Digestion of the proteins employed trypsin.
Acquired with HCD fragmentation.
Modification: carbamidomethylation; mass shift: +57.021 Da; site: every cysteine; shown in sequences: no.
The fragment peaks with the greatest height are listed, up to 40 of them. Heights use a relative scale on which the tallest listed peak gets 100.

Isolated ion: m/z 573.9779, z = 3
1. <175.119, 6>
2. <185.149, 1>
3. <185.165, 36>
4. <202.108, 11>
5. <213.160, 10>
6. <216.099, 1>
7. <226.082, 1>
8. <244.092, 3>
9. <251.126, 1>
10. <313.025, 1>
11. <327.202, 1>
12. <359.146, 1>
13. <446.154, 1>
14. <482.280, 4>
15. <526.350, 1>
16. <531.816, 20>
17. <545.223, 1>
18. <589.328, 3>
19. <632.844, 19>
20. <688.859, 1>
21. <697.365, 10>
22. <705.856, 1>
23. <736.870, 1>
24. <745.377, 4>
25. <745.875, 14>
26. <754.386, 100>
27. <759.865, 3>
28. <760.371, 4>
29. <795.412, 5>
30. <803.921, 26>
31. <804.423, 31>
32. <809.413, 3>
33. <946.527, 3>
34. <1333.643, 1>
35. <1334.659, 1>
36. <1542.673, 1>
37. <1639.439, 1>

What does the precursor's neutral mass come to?
(m/z − 1.00728) × 3 = 1718.912 Da.

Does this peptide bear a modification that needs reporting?
Negative.

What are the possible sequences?
IVNESDVFSWVIRR
P(correct): 0.99

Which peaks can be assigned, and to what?
175.119 y1, 185.165 a2, 213.160 b2, 216.099 internal NE-CO, 226.082 internal NE-H2O, 244.092 internal NE, 327.202 b3, 446.154 internal NESD, 482.280 y7^2, 526.350 y4-NH3, 531.816 y8^2, 589.328 y9^2, 632.844 y10^2, 697.365 y11^2, 745.377 y12-H2O^2, 745.875 y12-NH3^2, 754.386 y12^2, 795.412 y13-NH3^2, 803.921 y13^2, 804.423 y13^2 iso1, 946.527 y7-NH3

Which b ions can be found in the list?
b2 and b3.

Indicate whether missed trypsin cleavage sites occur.
1, located after R13.